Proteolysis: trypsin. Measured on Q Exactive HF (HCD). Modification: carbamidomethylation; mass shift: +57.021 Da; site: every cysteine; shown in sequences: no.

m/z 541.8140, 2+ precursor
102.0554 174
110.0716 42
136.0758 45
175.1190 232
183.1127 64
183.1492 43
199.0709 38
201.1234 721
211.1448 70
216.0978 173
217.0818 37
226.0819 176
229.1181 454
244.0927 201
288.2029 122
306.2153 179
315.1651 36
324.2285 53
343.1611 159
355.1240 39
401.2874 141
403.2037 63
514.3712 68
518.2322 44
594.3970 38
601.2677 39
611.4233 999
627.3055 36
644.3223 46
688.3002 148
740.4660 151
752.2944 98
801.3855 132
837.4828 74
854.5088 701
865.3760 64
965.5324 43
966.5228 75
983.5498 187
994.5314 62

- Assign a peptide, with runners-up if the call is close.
  VENEPIIIR
Match confidence: 99%

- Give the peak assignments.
  102.0554 -> E immonium, 175.1190 -> y1, 183.1492 -> internal-PI-28, 201.1234 -> a2, 211.1448 -> internal-PI, 216.0978 -> internal-EN-28, 226.0819 -> internal-EN-18, 229.1181 -> b2, 244.0927 -> internal-EN, 288.2029 -> y2, 306.2153 -> y5^2+, 315.1651 -> a3, 324.2285 -> internal-PII, 343.1611 -> b3, 401.2874 -> y3, 514.3712 -> y4, 594.3970 -> y5-17, 611.4233 -> y5, 740.4660 -> y6, 837.4828 -> y7-17, 854.5088 -> y7, 965.5324 -> y8-18, 966.5228 -> y8-17, 983.5498 -> y8

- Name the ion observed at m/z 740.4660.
  m/z: 740.4660 | Ion: y6 | Description: the last 6 residues (EPIIIR), charge 1+